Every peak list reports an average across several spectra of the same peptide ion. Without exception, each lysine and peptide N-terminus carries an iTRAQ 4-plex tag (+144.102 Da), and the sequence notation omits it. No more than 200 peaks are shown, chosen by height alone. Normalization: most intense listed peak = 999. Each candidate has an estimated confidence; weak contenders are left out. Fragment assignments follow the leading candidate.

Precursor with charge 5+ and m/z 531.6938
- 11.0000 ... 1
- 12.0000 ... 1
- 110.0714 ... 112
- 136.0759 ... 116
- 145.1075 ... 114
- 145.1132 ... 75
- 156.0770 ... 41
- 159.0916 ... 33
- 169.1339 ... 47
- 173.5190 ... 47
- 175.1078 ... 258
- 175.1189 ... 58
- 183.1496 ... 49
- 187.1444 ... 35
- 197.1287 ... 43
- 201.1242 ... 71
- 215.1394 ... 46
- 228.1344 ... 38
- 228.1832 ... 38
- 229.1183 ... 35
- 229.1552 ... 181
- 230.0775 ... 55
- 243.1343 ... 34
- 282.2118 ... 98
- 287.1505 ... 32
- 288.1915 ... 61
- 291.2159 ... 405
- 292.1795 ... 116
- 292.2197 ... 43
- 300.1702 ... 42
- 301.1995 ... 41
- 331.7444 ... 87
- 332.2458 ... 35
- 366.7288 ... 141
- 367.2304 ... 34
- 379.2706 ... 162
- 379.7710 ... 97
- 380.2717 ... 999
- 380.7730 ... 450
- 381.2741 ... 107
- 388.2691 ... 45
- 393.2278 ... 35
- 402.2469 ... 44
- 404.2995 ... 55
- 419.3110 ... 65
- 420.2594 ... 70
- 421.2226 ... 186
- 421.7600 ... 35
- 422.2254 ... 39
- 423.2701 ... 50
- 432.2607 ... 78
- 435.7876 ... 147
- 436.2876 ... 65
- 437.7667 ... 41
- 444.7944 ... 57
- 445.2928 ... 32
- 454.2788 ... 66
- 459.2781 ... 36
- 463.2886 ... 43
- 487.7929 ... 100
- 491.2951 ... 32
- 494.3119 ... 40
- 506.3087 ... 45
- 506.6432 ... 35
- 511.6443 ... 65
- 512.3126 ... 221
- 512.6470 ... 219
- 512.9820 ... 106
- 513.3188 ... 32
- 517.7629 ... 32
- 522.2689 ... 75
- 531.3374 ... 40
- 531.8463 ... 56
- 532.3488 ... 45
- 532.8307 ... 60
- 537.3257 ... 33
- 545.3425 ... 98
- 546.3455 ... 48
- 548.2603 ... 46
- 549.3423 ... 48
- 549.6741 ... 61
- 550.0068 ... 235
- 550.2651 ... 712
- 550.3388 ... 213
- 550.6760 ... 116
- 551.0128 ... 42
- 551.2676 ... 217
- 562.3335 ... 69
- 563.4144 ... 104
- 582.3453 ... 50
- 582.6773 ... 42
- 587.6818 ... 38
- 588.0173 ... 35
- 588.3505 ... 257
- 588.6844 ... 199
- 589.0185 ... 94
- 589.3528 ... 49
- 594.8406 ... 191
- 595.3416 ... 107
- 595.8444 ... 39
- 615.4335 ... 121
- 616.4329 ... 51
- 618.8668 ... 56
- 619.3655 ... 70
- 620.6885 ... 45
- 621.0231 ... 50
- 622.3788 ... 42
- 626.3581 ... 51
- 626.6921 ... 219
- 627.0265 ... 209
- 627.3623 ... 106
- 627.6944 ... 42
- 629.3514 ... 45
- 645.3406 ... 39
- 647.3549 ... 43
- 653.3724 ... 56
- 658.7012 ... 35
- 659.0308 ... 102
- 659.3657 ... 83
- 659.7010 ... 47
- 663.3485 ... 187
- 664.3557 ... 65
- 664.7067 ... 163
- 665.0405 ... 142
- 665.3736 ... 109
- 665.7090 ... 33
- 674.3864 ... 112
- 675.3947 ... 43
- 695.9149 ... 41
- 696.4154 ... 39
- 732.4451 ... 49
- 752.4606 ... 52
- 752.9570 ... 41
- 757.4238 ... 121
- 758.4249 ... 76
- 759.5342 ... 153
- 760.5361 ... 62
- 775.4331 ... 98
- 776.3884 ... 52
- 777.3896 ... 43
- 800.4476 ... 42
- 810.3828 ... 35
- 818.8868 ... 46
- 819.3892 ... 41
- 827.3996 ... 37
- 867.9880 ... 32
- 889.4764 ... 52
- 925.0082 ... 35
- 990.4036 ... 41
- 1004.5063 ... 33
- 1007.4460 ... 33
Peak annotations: tag ion = 145.1075, internal PV-CO = 169.1339, internal TL-CO = 187.1444, internal PV = 197.1287, internal DL-CO = 201.1242, internal TL = 215.1394, internal LN = 228.1344, internal DL = 229.1183, internal ND = 230.0775, internal EL = 243.1343, y2++ = 282.2118, y1 = 291.2159, b1 = 292.1795, y1 iso1 = 292.2197, y3++ = 331.7444, y3++ iso1 = 332.2458, y4++ = 380.2717, y4++ iso1 = 380.7730, y4++ iso2 = 381.2741, a2 = 393.2278, b2 = 421.2226, b2 iso1 = 422.2254, y5-H2O++ = 435.7876, y5-H2O++ iso1 = 436.2876, y5++ = 444.7944, y5++ iso1 = 445.2928, y9+++ = 463.2886, y10+++ = 512.3126, y10+++ iso1 = 512.6470, y10+++ iso2 = 512.9820, y10+++ iso3 = 513.3188, a3 = 522.2689, y11+++ = 550.0068, b3 = 550.2651, y11+++ iso1 = 550.3388, y11+++ iso2 = 550.6760, y11+++ iso3 = 551.0128, y2 = 563.4144, y12+++ = 588.3505, y12+++ iso1 = 588.6844, y12+++ iso2 = 589.0185, y12+++ iso3 = 589.3528, y13+++ = 626.6921, y13+++ iso1 = 627.0265, y13+++ iso2 = 627.3623, y13+++ iso3 = 627.6944, b4-H2O = 645.3406, b4 = 663.3485, b4 iso1 = 664.3557, y14+++ = 664.7067, y14+++ iso1 = 665.0405, y14+++ iso2 = 665.3736, y14+++ iso3 = 665.7090, y4 = 759.5342, y4 iso1 = 760.5361, b12-NH3++ = 818.8868, b12-NH3++ iso1 = 819.3892, b12++ = 827.3996, b7 = 1007.4460
What it could be:
1. FEELNDDLFRETLEPVKK [almost certain, 99%]
Elemental formula: C112[13C]9H192N27[15N]3O36; Intensity explained: 57%; Bond coverage: 15 of 17; Order not shown by the fragments: R10-T12

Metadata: Sampled organism(s): Plasmodium falciparum. Acquired with HCD fragmentation.